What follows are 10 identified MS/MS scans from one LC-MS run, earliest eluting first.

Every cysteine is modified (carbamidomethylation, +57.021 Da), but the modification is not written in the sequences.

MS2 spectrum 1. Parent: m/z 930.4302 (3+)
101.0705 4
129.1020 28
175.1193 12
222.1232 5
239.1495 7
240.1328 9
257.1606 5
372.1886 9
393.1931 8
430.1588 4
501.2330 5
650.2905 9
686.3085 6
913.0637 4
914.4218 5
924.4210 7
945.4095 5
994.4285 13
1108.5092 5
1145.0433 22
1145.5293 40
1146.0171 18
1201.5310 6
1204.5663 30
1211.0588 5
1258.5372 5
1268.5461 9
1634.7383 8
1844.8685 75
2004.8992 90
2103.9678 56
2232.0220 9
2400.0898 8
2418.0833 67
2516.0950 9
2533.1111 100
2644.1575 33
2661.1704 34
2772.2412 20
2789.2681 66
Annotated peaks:
175.12 → y1 +R
393.19 → y3 +MS
650.29 → y5 +QE
994.43 → y9
1204.57 → y11 +PL
1634.74 → y14 +CNR
1844.87 → y16 +PL
2004.90 → y17 +C
2103.97 → y18 +V
2232.02 → y19 +Q
1145.04 → y20^2+ +G
2418.08 → y21 +E
2533.11 → y22 +D
2661.17 → y23 +Q
257.16 → b2 +KQ
372.19 → b3 +D
501.23 → b4 +E
686.31 → b6 +GQ
945.41 → b8 +VC
914.42 → y16-17^2+
2400.09 → y21-18
2516.10 → y22-17
1258.54 → y22-17^2+
2644.16 → y23-17
239.15 → b2-18
240.13 → b2-17
924.42 → precursor-18^3+
2789.27 → precursor
430.16 → int(QDEG)
101.07 → imm. Q
Best candidate: KQDEGQVCPLCNRPLAGSEQEMSR
Match probability: 0.99
Intensity explained: 84%

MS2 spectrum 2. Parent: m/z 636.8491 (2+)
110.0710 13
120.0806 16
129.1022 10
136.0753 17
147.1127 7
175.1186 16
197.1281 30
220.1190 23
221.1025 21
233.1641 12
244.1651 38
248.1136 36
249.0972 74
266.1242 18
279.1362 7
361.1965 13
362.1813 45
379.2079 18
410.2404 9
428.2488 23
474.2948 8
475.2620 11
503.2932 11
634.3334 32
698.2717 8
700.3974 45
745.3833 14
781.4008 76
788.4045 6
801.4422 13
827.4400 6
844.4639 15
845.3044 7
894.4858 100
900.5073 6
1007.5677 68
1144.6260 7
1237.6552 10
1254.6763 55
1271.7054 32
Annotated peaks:
175.12 → y1 +R
503.29 → y4 +SQI
634.33 → y5 +M
781.40 → y6 +F
894.49 → y7 +L
1007.57 → y8 +L
1144.63 → y9 +H
266.12 → b2 +QH
379.21 → b3 +L
248.11 → b2-18
249.10 → b2-17
361.20 → b3-18
362.18 → b3-17
475.26 → b4-17
110.07 → imm. H
120.08 → imm. F
Best candidate: QHLLFMSQIR
Match probability: 0.99
Intensity explained: 57%

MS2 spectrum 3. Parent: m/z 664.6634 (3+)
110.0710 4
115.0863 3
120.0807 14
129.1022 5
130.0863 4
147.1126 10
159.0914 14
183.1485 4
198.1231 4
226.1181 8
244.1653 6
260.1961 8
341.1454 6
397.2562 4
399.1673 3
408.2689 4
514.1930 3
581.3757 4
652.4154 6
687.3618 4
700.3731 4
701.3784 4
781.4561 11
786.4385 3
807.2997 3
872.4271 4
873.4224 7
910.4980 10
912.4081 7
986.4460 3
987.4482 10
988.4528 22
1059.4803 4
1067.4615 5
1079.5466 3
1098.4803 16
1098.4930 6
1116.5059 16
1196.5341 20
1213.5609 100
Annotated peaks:
147.11 → y1 +K
244.17 → y2 +P
687.36 → y6
786.44 → y7 +V
872.43 → y14^2+
912.41 → b7
1059.48 → b8 +F
129.10 → y1-18
130.09 → y1-17
110.07 → imm. H
120.08 → imm. F
Best candidate: FTHNHFQFFVSENLPK
Match probability: 0.90
Intensity explained: 17%

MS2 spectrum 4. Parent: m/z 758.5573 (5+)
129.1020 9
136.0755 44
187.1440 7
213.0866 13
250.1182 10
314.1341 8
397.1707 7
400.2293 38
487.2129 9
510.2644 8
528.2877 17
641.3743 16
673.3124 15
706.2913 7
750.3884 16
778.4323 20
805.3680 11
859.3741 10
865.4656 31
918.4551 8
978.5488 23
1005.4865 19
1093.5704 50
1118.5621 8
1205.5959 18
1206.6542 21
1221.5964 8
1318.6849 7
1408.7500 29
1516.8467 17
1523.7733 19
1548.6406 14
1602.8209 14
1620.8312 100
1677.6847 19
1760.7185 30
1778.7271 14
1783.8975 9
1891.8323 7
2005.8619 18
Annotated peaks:
400.23 → y3 +PQR
528.29 → y4 +Q
641.37 → y5 +L
778.43 → y6 +H
865.47 → y7 +S
978.55 → y8 +L
1093.57 → y9 +D
1206.65 → y10 +I
1408.75 → y12 +TT
1523.77 → y13 +D
1620.83 → y14 +P
1783.90 → y15 +Y
487.21 → b4
673.31 → b6 +SV
859.37 → b8 +GE
1548.64 → b14
1677.68 → b15 +E
1778.73 → b16 +T
1891.83 → b17 +L
2005.86 → b18 +N
1602.82 → y14-18
1760.72 → b16-18
213.09 → int(PD)
314.13 → int(PDT)
136.08 → imm. Y
Best candidate: KDQDSVGEMKDEGEETLNYPDTTIDLSHLQPQR
Match probability: 0.99
Intensity explained: 79%

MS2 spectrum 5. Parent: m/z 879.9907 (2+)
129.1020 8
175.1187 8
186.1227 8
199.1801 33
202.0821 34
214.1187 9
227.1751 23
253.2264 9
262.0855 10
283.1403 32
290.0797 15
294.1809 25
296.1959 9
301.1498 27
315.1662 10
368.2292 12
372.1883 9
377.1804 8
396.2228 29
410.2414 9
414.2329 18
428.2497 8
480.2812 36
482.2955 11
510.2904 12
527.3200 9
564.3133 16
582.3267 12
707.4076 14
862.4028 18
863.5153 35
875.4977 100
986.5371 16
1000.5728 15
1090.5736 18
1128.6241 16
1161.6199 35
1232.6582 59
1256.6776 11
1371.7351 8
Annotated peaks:
294.18 → y2 +FK
480.28 → y4 +SV
707.41 → y6 +NI
875.50 → y8 +PA
1161.62 → y11 +ASQ
1232.66 → y12 +A
227.18 → b2 +LL
428.25 → b4 +SN
527.32 → b5 +V
129.10 → y1-18
986.54 → y9-17
296.20 → b3-18
410.24 → b4-18
510.29 → b5-17
199.18 → a2
186.12 → int(NV-28)
202.08 → int(SN)
214.12 → int(NV)
283.14 → int(PAN)
301.15 → int(SNV)
315.17 → int(LSN)
372.19 → int(SNVA)
396.22 → int(PANI)
414.23 → int(LSNV)
582.33 → int(PANISV)
Best candidate: LLSNVAASQPANISVFK
Match probability: 0.99
Intensity explained: 74%

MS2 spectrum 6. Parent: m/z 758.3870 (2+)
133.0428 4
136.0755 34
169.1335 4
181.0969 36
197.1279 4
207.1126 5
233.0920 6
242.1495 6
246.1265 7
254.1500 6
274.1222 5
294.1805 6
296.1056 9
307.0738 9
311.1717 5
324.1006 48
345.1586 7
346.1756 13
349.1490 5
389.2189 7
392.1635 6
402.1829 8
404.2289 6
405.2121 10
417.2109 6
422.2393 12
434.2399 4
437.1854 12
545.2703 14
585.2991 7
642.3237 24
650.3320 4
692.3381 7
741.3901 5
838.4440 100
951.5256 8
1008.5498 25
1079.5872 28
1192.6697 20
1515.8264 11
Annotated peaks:
294.18 → y2 +FK
422.24 → y3 +Q
585.30 → y4 +Y
642.32 → y5 +G
741.39 → y6 +V
838.44 → y7 +P
951.53 → y8 +L
1008.55 → y9 +G
1079.59 → y10 +A
1192.67 → y11 +L
324.10 → b2 +YC
437.19 → b3 +L
404.23 → y3-18
405.21 → y3-17
296.11 → a2
169.13 → int(PV-28)
197.13 → int(PV)
242.15 → int(LAG)
246.13 → int(CL-28)
254.15 → int(PVG)
274.12 → int(CL)
345.16 → int(CLA)
349.15 → int(GYQ)
402.18 → int(CLAG)
417.21 → int(PVGY)
545.27 → int(PVGYQ)
692.34 → int(PVGYQF)
133.04 → imm. C(cam)
136.08 → imm. Y
Best candidate: YCLAGLPVGYQFK
Match probability: 0.99
Intensity explained: 80%

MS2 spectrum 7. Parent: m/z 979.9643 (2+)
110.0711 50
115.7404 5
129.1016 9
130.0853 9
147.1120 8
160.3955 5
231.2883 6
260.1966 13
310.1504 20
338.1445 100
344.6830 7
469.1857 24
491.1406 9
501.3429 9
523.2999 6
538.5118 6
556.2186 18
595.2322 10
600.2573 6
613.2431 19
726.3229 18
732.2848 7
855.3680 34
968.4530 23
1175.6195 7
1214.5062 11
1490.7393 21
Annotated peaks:
147.11 → y1 +K
260.20 → y2 +I
501.34 → y4 +QL
1490.74 → y13
338.14 → b3 +[Acetyl]-SAH
469.19 → b4 +M
556.22 → b5 +S
613.24 → b6 +G
726.32 → b7 +L
855.37 → b8 +E
968.45 → b9 +I
1214.51 → b11 +MD
129.10 → y1-18
130.09 → y1-17
595.23 → b6-18
310.15 → a3
491.14 → int(MDED)
110.07 → imm. H
Best candidate: [Acetyl]-SAHMSGLEIMDEDQLIK
Match probability: 0.99
Intensity explained: 88%

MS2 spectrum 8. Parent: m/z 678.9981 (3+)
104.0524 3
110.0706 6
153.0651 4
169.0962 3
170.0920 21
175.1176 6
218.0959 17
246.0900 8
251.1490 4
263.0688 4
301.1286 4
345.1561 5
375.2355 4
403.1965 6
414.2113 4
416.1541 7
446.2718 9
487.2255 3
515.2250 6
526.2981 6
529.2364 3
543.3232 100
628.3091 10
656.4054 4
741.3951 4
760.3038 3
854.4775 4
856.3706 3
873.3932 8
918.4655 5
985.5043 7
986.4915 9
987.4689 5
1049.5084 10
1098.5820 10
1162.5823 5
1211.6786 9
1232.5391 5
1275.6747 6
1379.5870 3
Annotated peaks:
175.12 → y1 +R
375.24 → y3 +IS
446.27 → y4 +A
543.32 → y5 +P
656.41 → y6 +I
918.47 → y8 +DM[Oxidation]
1049.51 → y9 +M
1162.58 → y10 +I
1275.67 → y11 +L
246.09 → b2 +NM
345.16 → b3 +V
760.30 → b6 +DYH
873.39 → b7 +L
1232.54 → b10 +IMD
1379.59 → b11 +M[Oxidation]
526.30 → y5-17
985.50 → y9-64
1211.68 → y11-64
856.37 → b7-17
218.10 → a2
169.10 → int(PA)
251.15 → int(HL)
263.07 → int(DM[Oxidation])
301.13 → int(YH)
414.21 → int(YHL)
416.15 → int(DYH)
515.23 → int(VDYH)
529.24 → int(DYHL)
104.05 → imm. M
110.07 → imm. H
Best candidate: NMVDYHLIMDM[Oxidation]IPAISR
Match probability: 0.99
Intensity explained: 78%

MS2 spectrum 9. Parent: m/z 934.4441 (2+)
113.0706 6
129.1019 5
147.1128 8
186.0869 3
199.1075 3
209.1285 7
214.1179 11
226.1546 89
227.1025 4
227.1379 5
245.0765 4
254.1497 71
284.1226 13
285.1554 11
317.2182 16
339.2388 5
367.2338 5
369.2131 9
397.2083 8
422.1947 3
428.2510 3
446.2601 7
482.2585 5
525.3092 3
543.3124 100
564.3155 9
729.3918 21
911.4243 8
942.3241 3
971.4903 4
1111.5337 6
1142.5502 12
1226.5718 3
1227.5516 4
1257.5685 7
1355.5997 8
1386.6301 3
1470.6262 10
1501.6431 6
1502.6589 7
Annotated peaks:
564.32 → y4
911.42 → y7 +TMD
1111.53 → y9 +SL
1226.57 → y10 +D
1355.60 → y11 +E
1470.63 → y12 +D
214.12 → b2 +VN
285.16 → b3 +A
Best candidate: VNALDEDSLTMDLEFR
Match probability: 0.90
Intensity explained: 13%

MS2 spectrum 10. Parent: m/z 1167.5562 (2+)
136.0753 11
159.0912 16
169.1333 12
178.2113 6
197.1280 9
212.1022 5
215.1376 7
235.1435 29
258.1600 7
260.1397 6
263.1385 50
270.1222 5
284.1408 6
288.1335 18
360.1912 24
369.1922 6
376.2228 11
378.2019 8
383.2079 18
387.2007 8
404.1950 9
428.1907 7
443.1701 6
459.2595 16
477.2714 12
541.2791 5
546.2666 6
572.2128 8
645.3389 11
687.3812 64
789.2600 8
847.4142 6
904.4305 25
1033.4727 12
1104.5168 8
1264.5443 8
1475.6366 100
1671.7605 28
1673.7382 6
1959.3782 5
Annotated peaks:
687.38 → y6
847.41 → y7 +C
904.43 → y8 +G
1033.47 → y9 +E
1104.52 → y10 +A
1264.54 → y11 +C
1475.64 → y13 +PN
1671.76 → y15 +PV
263.14 → b2 +VY
376.22 → b3 +L
477.27 → b4 +T
459.26 → b4-18
645.34 → b5-18
235.14 → a2
169.13 → int(PV-28)
197.13 → int(PV)
212.10 → int(PN)
215.14 → int(LT)
260.14 → int(TW-28)
270.12 → int(TW-18)
284.14 → int(WP)
288.13 → int(TW)
360.19 → int(YLT-18)
369.19 → int(SWI-18)
378.20 → int(YLT)
383.21 → int(WPV)
387.20 → int(SWI)
428.19 → int(PGSW)
443.17 → int(PNCA)
541.28 → int(PGSWI)
572.21 → int(PNCAE)
136.08 → imm. Y
159.09 → imm. W
Best candidate: VYLTWPVPNCAEGCPGSWIK
Match probability: 0.99
Intensity explained: 92%

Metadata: The protease here was trypsin. The spectra were recorded on Orbitrap Fusion Lumos.